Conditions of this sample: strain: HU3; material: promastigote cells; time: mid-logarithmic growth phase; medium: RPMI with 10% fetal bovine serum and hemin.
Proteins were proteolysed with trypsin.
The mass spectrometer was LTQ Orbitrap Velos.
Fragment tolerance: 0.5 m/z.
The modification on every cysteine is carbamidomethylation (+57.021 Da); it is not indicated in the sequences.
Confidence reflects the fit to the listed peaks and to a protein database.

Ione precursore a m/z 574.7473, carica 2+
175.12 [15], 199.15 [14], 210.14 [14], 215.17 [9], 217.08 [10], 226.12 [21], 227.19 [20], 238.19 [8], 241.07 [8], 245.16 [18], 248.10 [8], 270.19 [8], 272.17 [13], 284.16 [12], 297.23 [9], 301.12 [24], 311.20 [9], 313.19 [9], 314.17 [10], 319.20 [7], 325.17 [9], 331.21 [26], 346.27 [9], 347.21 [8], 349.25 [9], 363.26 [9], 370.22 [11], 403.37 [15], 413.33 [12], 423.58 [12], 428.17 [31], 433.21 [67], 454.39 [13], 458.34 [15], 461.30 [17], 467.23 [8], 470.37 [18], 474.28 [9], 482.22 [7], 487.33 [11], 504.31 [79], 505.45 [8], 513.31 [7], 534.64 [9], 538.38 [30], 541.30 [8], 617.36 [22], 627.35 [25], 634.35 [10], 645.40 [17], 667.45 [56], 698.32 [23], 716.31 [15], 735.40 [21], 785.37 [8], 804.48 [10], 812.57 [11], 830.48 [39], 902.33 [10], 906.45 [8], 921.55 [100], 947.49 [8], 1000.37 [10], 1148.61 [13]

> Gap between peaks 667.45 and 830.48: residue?
The two peaks differ by 163.03; this matches tyrosine (Y), residue mass 163.06.

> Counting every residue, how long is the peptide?
Number of residues: 10.

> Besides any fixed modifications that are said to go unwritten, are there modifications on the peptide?
Modifications to report: none.

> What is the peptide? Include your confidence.
GTCYYASGNR, probability 99%

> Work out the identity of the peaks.
mz,ion
175.12,y1 +R
346.27,y3 +GN
433.21,y4 +S
504.31,y5 +A
667.45,y6 +Y
830.48,y7 +Y
319.20,b3 +GTC
482.22,b4 +Y
645.40,b5 +Y
716.31,b6 +A
272.17,y2-17
301.12,b3-18
627.35,b5-18
698.32,b6-18
785.37,b7-18
505.45,y5 iso1